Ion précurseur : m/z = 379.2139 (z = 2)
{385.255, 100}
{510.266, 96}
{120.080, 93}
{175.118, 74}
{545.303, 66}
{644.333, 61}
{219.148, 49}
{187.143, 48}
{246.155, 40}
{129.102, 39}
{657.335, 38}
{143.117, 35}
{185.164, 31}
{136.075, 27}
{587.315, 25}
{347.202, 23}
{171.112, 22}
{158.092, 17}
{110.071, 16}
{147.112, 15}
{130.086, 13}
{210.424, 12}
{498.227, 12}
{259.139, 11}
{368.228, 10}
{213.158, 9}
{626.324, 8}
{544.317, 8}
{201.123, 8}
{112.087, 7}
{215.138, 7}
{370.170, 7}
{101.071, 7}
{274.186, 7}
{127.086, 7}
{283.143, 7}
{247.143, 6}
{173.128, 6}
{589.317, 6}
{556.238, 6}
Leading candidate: LGSDPLR (95%)
Elemental formula: C32H56N10O11 | Calculated mass: 756.4130 Da | Precursor mass error: +0.3 ppm | Share of listed intensity explained: 33% | Bonds covered: 4 of 6 | Observed mass: 756.413 Da | Order taken from the database: S3-D4, P5-L6
Fragment annotation:
112.09 imm R-NH3
143.12 a2
158.09 y1-NH3
171.11 b2
175.12 y1
368.23 y3-NH3
385.26 y3
587.32 y5
626.32 y6-H2O
644.33 y6

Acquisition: Protein cleavage by trypsin. Mass spectrometer used: Q Exactive HF.